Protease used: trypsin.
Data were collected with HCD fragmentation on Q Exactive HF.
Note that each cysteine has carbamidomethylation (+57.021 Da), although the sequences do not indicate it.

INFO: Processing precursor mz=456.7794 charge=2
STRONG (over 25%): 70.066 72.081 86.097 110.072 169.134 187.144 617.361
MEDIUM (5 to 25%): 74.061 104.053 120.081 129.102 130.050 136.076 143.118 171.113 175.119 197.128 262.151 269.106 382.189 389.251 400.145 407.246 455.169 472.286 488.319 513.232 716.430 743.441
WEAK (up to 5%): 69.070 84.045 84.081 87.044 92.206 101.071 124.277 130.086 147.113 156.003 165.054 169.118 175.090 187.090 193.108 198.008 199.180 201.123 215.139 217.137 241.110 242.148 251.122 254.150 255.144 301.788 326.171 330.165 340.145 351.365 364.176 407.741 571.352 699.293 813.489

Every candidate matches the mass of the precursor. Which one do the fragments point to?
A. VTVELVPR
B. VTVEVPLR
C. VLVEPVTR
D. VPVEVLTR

Answer: D
The matched b and y ions number 4 for A, 4 for B, 4 for C and 8 for D.

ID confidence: 0.99
Ion assignments: 70.066 imm P, 72.081 imm V, 74.061 imm T, 84.045 imm E-H2O, 86.097 imm L/I, 169.134 a2, 175.119 y1, 187.144 int(LT-CO), 197.128 b2, 215.139 int(LT), 326.171 int(PVE), 389.251 y3, 407.246 y7 2+, 488.319 y4, 617.361 y5, 716.430 y6, 813.489 y7